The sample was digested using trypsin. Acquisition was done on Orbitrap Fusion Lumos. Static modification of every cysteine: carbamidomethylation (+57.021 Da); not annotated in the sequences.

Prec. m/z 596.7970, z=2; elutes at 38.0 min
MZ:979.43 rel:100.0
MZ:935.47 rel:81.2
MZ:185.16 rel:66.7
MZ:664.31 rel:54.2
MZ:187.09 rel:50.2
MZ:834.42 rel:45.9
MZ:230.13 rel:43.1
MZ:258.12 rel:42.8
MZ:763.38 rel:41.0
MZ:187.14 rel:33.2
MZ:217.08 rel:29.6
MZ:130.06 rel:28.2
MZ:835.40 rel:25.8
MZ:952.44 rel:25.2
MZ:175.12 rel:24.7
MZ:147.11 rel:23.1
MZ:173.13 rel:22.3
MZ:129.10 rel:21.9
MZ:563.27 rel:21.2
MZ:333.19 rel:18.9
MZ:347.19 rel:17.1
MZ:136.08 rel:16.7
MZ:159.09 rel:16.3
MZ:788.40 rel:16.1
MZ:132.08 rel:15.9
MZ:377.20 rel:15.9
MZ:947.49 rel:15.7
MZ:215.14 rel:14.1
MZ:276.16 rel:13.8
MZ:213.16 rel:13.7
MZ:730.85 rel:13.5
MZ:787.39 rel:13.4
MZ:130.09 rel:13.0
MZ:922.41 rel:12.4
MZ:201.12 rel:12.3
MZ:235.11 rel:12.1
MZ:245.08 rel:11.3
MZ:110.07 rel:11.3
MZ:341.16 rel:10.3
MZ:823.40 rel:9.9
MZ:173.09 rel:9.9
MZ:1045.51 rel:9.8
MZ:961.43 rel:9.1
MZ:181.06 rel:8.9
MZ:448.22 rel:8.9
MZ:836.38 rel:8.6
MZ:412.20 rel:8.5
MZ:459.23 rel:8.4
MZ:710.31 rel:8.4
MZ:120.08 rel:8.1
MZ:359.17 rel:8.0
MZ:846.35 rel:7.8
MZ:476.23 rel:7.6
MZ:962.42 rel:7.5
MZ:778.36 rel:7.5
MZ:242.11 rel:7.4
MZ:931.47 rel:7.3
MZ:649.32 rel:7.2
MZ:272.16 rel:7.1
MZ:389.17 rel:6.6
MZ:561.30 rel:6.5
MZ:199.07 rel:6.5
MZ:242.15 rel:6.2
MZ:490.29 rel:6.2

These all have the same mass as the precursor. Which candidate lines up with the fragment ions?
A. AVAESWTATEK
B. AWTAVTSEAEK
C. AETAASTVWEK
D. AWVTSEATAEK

The answer is AWTAVTSEAEK, option B. Matches (b and y ions) = 4 for A, 11 for B, 3 for C and 5 for D.

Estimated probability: 99%
Ion assignments: 129.10: y1-H2O | 130.09: y1-NH3 | 147.11: y1 | 159.09: W immonium | 230.13: a2 | 258.12: b2 | 276.16: y2 | 341.16: b3-H2O | 347.19: y3 | 359.17: b3 | 389.17: int TSEA | 412.20: b4-H2O | 459.23: y9-H2O^2 | 476.23: y4 | 563.27: y5 | 664.31: y6 | 763.38: y7 | 834.42: y8 | 935.47: y9